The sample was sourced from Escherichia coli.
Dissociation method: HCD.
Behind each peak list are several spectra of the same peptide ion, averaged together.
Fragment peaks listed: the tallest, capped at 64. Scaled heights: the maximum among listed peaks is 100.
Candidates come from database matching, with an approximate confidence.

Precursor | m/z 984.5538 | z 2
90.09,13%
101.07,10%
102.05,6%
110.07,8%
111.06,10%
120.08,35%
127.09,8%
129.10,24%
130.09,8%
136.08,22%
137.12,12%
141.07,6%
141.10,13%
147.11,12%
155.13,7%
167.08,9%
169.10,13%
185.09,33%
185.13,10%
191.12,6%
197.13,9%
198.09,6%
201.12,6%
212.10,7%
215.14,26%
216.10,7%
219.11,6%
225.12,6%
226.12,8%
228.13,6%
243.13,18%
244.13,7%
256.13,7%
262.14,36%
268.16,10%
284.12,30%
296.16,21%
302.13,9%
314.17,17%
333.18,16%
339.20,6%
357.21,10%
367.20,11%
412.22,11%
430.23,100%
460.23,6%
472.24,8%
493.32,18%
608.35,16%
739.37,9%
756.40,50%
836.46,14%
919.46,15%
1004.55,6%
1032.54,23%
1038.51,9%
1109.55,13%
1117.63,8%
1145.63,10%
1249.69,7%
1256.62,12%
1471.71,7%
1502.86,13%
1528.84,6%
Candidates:
#1 RAQSVVDYLISK(+8)GIPADK, probability 90%
Mods: a heavy SILAC label on K12
Molecular formula: C81[13C]6H146N22[15N]2O27
Monoisotopic mass: 1967.0931 Da
Intensity explained: 47%
Bonds covered: 8 of 17
Source protein: Outer membrane protein A (ompA, P0A910)
Location: 277-294
Fragment matches: y4 at 430.23 | b7 at 756.40 | y2 at 262.14 | int. PAD at 284.12 | y1-H2O at 129.10 | b9 at 1032.54 | Imm-Y at 136.08 | int. VVD at 314.17 | y3 at 333.18 | b8 at 919.46 | y1 at 147.11 | y4-H2O at 412.22 | b10 at 1145.63 | Imm-Q at 101.07 | int. GIP at 268.16 | b7-NH3 at 739.37 | a10 at 1117.63 | y1-NH3 at 130.09 | y2-H2O at 244.13 | a9 at 1004.55 | int. GIPA at 339.20